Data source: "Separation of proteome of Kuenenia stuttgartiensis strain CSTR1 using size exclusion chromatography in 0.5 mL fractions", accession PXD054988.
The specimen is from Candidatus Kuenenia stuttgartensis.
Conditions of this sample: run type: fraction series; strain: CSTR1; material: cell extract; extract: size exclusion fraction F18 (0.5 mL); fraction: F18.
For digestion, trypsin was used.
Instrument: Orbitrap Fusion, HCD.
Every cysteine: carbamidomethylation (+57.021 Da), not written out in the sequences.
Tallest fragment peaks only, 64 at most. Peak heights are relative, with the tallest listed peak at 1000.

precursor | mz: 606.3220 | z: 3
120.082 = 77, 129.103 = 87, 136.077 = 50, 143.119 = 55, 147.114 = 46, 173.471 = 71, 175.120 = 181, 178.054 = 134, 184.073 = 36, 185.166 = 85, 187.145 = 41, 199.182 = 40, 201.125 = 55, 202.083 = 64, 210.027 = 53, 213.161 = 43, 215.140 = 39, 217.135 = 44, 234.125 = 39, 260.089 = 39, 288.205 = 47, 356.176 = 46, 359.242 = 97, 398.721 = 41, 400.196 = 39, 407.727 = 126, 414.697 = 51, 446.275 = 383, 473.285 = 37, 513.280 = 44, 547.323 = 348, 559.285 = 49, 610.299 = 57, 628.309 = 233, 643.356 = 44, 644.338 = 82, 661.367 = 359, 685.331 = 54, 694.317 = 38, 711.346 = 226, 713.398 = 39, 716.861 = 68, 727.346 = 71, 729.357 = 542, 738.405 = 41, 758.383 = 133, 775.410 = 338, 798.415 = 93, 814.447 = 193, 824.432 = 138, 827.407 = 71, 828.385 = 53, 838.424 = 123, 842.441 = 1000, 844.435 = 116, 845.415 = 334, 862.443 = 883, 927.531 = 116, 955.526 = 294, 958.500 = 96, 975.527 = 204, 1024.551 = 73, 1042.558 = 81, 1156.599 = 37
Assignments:
y1: 175.120
internal SN-H2O: 184.073
internal TL-CO: 187.145
internal LS: 201.125
internal SN: 202.083
internal TL: 215.140
y2: 288.205
b6-H2O 2+: 356.176
y3: 359.242
b3: 400.196
y4: 446.275
b4: 513.280
y5: 547.323
b5-H2O: 610.299
b5: 628.309
y6-H2O: 643.356
y6-NH3: 644.338
y6: 661.367
b6-H2O: 711.346
b6: 729.357
y7-NH3: 758.383
y7: 775.410
a7: 814.447
b7-H2O: 824.432
b7: 842.441
y8-H2O: 844.435
y8-NH3: 845.415
y8: 862.443
a8: 927.531
b8: 955.526
y9-NH3: 958.500
y9: 975.527
b9-H2O: 1024.551
b9: 1042.558
b10: 1156.599
Assignment: ENRLDTLLSNNTSALR [very strong, 99%]
Calculated mass: 1815.9439 Da | Explained intensity: 79% | Bonds covered: 13 of 15 | Taxon: Kuenenia stuttgartiensis | Order not fixed by the main ion series: E1-R3